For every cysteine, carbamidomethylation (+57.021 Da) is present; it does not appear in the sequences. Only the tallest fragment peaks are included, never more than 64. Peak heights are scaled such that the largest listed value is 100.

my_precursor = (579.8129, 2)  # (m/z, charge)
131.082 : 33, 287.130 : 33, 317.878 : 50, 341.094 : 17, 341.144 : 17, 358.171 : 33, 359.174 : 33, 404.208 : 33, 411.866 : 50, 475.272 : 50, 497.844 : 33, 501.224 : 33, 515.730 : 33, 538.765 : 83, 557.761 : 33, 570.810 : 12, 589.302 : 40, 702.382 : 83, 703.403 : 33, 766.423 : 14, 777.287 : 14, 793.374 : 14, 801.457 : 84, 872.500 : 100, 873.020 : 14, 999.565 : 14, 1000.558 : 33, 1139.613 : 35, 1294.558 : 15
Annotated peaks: 872.500: y9 | 801.457: y8 | 702.382: y7 | 589.302: y6 | 131.082: a2 | 287.130: b3 | 358.171: b4 | 1000.558: y10 | 341.144: b4-NH3 | 570.810: p-H2O(2+)
Top hit: ASQAVLNAGATR - high, 90%
Calculated mass: 1157.6153 Da
Precursor error: -3.5 ppm
Bond coverage: 5 of 11
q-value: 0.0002
Precursor neutral mass: 1157.611 Da

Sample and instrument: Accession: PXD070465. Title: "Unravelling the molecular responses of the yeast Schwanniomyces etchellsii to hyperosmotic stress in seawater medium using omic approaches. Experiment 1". Experimental condition: organism: Schwanniomyces etchellsii; strain: CECT 11406; material: yeast cells. The peptides result from digestion with trypsin. Spectrometer: TripleTOF 6600+.